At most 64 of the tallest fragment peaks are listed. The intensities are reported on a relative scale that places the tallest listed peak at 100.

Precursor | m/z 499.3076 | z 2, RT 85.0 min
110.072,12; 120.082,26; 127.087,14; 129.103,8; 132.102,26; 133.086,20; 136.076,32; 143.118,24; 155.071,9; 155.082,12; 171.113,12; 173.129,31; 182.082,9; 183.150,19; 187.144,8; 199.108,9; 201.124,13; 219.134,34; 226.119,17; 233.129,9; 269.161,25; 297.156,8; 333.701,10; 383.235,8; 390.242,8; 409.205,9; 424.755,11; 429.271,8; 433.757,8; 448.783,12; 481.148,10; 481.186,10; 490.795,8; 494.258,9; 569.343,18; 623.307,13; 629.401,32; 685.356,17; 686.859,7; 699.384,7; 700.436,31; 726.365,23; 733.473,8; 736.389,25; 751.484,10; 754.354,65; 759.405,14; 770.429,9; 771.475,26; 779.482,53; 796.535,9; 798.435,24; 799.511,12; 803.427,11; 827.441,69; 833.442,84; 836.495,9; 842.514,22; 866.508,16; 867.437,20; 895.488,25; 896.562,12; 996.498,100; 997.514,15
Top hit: TPTRLPLSL
Certainty: 99%
Molecular formula: C45H80N12O13
Theoretical neutral mass: 996.5968 Da
Error: +3.9 ppm
Backbone bonds with an ion: 6 of 8
Source protein: SUMO-interacting motif-containing protein 1 (SIMC1, Q8NDZ2)
Residues: 732-740
Order taken from the database: T3-L5
Labelled peaks: {"y1": 132.102, "a2": 171.113, "b2": 199.108, "y2-H2O": 201.124, "y2": 219.134, "b6++": 333.701, "b7++": 390.242, "b8-H2O++": 424.755, "y4": 429.271, "b8++": 433.757, "y8++": 448.783, "p-NH3++": 490.795, "b5": 569.343, "a7": 751.484, "b7": 779.482, "y7": 799.511, "b8": 866.508, "y8": 896.562}
Probably mixed in: GPAAAVLREL (2+), giving b2 155.082, b3 226.119, b4 297.156, y5 629.401, y6 700.436, y7 771.475, y8 842.514

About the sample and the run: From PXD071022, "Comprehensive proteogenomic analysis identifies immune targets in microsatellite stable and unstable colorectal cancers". The sample was taken from Homo sapiens. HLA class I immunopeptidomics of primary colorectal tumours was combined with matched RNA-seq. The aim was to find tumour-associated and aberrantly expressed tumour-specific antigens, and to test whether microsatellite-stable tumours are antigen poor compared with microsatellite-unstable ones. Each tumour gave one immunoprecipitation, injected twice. Sample conditions: material: primary tumor tissue (colon); clinical group: colorectal adenocarcinoma; extract: HLA class I peptides (W6/32 immunoprecipitation). Protease digestion: not performed. Data acquired on Orbitrap Ascend.